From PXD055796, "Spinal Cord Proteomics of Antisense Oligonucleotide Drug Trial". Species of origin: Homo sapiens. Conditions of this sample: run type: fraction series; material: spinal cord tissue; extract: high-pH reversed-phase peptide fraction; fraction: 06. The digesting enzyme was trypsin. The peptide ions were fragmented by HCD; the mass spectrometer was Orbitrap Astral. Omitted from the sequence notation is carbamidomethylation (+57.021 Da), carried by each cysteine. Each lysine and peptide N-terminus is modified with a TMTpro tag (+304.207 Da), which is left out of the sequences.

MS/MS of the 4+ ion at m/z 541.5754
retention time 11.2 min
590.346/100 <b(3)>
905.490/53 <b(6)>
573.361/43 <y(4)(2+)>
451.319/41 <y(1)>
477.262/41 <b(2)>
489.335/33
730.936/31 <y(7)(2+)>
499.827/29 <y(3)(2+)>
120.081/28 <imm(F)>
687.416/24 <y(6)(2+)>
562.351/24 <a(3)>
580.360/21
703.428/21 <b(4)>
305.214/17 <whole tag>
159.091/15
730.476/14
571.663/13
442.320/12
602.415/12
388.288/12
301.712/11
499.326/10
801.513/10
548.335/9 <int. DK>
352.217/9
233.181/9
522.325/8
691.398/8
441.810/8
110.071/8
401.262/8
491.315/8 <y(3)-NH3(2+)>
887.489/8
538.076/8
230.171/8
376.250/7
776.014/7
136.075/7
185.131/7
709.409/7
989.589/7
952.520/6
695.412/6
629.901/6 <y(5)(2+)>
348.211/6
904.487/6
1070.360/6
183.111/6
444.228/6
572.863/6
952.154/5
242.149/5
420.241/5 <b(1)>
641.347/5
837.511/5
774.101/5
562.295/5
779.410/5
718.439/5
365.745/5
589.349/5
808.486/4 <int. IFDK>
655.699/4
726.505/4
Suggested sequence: DGIISDIFDKK, near certain
Chemical formula: C80[13C]21H166N16[15N]6O28
Monoisotopic mass: 2162.2769 Da
Error: -2.0 ppm
Matched intensity: 55%
Cleavages seen: 9 of 10
Organism: Homo sapiens